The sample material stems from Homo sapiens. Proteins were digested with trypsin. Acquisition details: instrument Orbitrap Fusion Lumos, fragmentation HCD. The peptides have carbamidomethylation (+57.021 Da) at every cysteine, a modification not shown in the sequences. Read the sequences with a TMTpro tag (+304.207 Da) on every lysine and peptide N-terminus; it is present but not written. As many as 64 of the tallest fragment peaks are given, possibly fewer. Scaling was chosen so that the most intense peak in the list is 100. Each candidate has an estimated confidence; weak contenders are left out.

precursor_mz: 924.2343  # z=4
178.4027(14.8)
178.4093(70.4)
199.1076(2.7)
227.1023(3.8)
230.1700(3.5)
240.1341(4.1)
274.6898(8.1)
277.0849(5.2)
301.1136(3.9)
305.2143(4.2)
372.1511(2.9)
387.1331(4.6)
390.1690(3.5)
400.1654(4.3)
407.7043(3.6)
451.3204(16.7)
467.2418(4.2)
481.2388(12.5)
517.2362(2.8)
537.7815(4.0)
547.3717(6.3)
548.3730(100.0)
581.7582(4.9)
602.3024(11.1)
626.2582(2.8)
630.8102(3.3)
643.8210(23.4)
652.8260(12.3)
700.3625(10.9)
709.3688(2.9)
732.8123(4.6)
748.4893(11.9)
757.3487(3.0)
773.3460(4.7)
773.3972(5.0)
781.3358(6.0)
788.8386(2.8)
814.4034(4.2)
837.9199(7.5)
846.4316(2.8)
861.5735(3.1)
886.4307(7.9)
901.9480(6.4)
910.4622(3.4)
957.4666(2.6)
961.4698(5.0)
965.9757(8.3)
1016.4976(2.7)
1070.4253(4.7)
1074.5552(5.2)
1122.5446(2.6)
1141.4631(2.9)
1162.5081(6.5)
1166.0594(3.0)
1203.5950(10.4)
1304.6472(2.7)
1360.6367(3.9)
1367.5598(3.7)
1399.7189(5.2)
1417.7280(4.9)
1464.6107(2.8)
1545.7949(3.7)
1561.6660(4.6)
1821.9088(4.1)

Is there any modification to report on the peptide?
No modifications to list.

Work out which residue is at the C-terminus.
Lysine [K].

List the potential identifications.
EHENFLETIQEQQTTESAGQDLISIPK (prob. 0.99)

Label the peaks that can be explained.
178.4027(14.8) [unknown]
178.4093(70.4) [unknown]
199.1076(2.7) [unknown]
227.1023(3.8) [unknown]
230.1700(3.5) [unknown]
240.1341(4.1) [unknown]
274.6898(8.1) [y2++]
277.0849(5.2) [unknown]
301.1136(3.9) [int GQD]
305.2143(4.2) [whole tag]
372.1511(2.9) [int AGQD]
387.1331(4.6) [unknown]
390.1690(3.5) [unknown]
400.1654(4.3) [unknown]
407.7043(3.6) [b4++]
451.3204(16.7) [y1+]
467.2418(4.2) [unknown]
481.2388(12.5) [b5++]
517.2362(2.8) [unknown]
537.7815(4.0) [b6++]
547.3717(6.3) [unknown]
548.3730(100.0) [y2+]
581.7582(4.9) [unknown]
602.3024(11.1) [b7++]
626.2582(2.8) [unknown]
630.8102(3.3) [unknown]
643.8210(23.4) [b8-H2O++]
652.8260(12.3) [b8++]
700.3625(10.9) [b3+]
709.3688(2.9) [b9++]
732.8123(4.6) [unknown]
748.4893(11.9) [y4+]
757.3487(3.0) [unknown]
773.3460(4.7) [unknown]
773.3972(5.0) [b10++]
781.3358(6.0) [unknown]
788.8386(2.8) [unknown]
814.4034(4.2) [b4+]
837.9199(7.5) [b11++]
846.4316(2.8) [unknown]
861.5735(3.1) [y5+]
886.4307(7.9) [unknown]
901.9480(6.4) [b12++]
910.4622(3.4) [unknown]
957.4666(2.6) [b13-NH3++]
961.4698(5.0) [b5+]
965.9757(8.3) [b13++]
1016.4976(2.7) [b14++]
1070.4253(4.7) [unknown]
1074.5552(5.2) [b6+]
1122.5446(2.6) [b16-H2O++]
1141.4631(2.9) [unknown]
1162.5081(6.5) [unknown]
1166.0594(3.0) [b17-H2O++]
1203.5950(10.4) [b7+]
1304.6472(2.7) [b8+]
1360.6367(3.9) [b21++]
1367.5598(3.7) [unknown]
1399.7189(5.2) [b9-H2O+]
1417.7280(4.9) [b9+]
1464.6107(2.8) [unknown]
1545.7949(3.7) [b10+]
1561.6660(4.6) [unknown]
1821.9088(4.1) [unknown]